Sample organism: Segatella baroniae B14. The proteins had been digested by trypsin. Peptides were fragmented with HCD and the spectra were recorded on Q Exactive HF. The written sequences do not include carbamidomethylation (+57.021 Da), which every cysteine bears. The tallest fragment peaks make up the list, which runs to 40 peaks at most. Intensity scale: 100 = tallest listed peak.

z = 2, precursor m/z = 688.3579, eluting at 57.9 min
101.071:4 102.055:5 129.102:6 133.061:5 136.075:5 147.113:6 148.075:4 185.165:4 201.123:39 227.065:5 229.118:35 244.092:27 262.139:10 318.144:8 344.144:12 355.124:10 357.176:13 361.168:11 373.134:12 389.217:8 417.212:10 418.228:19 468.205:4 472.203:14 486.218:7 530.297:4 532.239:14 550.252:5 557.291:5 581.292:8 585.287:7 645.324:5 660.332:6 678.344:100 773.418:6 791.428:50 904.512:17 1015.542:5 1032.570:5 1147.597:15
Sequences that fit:
1. VEDQILPYGVDK: very strong, 99%
Mods: none | Matched intensity: 90% | Backbone bonds with an ion: 9 of 11 | Protein: Electron transfer flavoprotein, alpha subunit (etfA, D8DYC6) | Protein's organism: Segatella baroniae | Measured neutral mass: 1374.701 Da | Residues whose order the peaks leave open: V1-E2, G9-V10
Identified fragments: y6 at 678.344; y7 at 791.428; a2 at 201.123; b2 at 229.118; int. DQ at 244.092; y4 at 418.228; y8 at 904.512; y10 at 1147.597; int. PYGVD at 532.239; b4 at 472.203; int. DQI at 357.176; b3 at 344.144; int. EDQ at 373.134; int. EDQ-H2O at 355.124; y2 at 262.139; int. PYGV at 417.212; y5 at 581.292; int. PYG at 318.144; b5 at 585.287; int. EDQI at 486.218; y1-H2O at 129.102; y1 at 147.113; y7-H2O at 773.418; y6-H2O at 660.332; y9-NH3 at 1015.542; imm(E) at 102.055; y9 at 1032.570; a5 at 557.291; imm(Y) at 136.075; imm(Q) at 101.071